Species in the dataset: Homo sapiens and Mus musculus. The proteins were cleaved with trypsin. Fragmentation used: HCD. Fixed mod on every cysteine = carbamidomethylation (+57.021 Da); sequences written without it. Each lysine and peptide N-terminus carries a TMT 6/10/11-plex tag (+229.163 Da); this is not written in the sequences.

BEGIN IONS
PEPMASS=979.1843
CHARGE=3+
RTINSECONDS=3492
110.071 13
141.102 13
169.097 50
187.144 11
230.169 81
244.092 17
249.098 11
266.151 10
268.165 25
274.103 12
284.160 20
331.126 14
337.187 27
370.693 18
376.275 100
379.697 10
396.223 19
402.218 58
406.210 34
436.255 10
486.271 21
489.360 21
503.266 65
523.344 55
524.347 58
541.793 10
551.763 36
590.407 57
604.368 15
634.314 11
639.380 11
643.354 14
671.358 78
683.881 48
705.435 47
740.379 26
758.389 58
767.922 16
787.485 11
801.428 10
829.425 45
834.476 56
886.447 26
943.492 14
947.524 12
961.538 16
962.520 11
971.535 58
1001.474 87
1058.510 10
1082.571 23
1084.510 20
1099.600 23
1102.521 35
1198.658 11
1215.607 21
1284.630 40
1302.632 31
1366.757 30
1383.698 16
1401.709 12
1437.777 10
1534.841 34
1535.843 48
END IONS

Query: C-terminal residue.
K (lysine).

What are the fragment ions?
| m/z | ion |
|---|---|
| 110.071 | H immonium |
| 141.102 | int PA-CO |
| 169.097 | int PA |
| 230.169 | intact tag |
| 244.092 | int AGD |
| 266.151 | int PAP |
| 268.165 | int VPA |
| 274.103 | int GDT |
| 284.160 | int SVP |
| 331.126 | int SAGD |
| 337.187 | int PAPA |
| 376.275 | y1 |
| 396.223 | int PAVQ |
| 402.218 | b2 |
| 436.255 | int PAPAV |
| 486.271 | y6++ |
| 489.360 | y2 |
| 503.266 | b3 |
| 541.793 | y7-NH3++ |
| 590.407 | y3 |
| 671.358 | b5 |
| 683.881 | y10++ |
| 705.435 | y4 |
| 740.379 | b6-H2O |
| 758.389 | b6 |
| 767.922 | y12++ |
| 801.428 | a7 |
| 829.425 | b7 |
| 834.476 | y5 |
| 886.447 | b8 |
| 971.535 | y6 |
| 1001.474 | b9 |
| 1082.571 | y7-NH3 |
| 1084.510 | b10-H2O |
| 1099.600 | y7 |
| 1102.521 | b10 |
| 1198.658 | y8 |
| 1215.607 | b11 |
| 1284.630 | b12-H2O |
| 1302.632 | b12 |
| 1366.757 | y10 |
| 1383.698 | b13-H2O |
| 1401.709 | b13 |
| 1437.777 | y11 |
| 1534.841 | y12 |
| 1535.843 | y12 M+1 |

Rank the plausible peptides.
GDTPASAGDTLSVPAPAVQHEDTIK, probability 99%

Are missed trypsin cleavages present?
No missed sites.

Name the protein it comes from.
MICOS complex subunit MIC60 (Immt, E9PVS5, Mus musculus), residues 133 to 157.